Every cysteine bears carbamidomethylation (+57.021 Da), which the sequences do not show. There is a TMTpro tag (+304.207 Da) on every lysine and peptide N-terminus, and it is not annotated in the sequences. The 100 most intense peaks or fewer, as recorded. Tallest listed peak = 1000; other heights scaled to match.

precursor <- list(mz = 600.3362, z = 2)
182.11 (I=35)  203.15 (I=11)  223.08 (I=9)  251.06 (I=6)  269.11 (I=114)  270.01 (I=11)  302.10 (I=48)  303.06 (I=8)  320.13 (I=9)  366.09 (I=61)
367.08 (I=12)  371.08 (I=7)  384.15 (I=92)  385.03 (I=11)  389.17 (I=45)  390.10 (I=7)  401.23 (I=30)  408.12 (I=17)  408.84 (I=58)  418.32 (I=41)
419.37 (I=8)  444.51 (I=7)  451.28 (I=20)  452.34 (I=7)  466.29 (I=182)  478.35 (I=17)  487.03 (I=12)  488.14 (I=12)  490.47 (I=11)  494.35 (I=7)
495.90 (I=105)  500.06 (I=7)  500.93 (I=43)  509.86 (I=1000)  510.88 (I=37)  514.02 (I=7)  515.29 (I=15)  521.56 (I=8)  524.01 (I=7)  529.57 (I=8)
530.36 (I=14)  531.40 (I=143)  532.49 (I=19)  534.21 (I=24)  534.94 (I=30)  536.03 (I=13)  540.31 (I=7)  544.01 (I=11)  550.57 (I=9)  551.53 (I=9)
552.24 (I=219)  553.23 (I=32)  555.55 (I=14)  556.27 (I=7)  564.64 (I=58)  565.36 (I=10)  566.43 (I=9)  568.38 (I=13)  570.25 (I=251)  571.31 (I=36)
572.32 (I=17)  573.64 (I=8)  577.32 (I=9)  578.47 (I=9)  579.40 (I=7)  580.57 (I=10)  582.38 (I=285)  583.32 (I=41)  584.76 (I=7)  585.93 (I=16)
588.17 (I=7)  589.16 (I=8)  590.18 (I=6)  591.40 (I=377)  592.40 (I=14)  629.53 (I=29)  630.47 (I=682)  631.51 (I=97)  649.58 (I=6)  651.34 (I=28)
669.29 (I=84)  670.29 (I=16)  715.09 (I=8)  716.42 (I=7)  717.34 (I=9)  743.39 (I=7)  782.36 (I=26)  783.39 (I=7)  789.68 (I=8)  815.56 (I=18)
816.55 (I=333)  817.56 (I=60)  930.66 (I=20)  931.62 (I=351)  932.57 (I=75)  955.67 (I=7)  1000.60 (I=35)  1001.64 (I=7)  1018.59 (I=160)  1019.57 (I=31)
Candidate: LIVWDSY
Confidence: very high, 99%
Calculated mass: 1198.6559 Da
Mass error: +1.7 ppm
Explained intensity: 57%
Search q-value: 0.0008
Species: Homo sapiens
Measured neutral mass: 1198.658 Da
Matched peaks:
182.11	y1
269.11	y2
384.15	y3
570.25	y4
669.29	y5
782.36	y6
418.32	b1
531.40	b2
630.47	b3
816.55	b4
931.62	b5
1018.59	b6
366.09	y3-H2O
552.24	y4-H2O
651.34	y5-H2O
1000.60	b6-H2O
591.40	prec-H2O²⁺
367.08	y3-H2O M+1
385.03	y3 M+1
419.37	b1 M+1
532.49	b2 M+1
553.23	y4-H2O M+1
571.31	y4 M+1
631.51	b3 M+1
670.29	y5 M+1
783.39	y6 M+1
817.56	b4 M+1
932.57	b5 M+1
1001.64	b6-H2O M+1
1019.57	b6 M+1

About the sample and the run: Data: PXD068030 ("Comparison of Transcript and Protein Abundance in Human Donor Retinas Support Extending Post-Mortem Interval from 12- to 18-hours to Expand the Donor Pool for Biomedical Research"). Source organism: Homo sapiens. Sample details: material: retina (macular punch inferior to fovea); mixed in multiplex: post-mortem interval 12 h and 18 h, 7 donors; fraction: high pH fraction 29% acetonitrile. Protease used: trypsin. For these measurements the instrument was Orbitrap Eclipse and fragmentation was done by CID. Fragment m/z values are accurate only to about 0.5.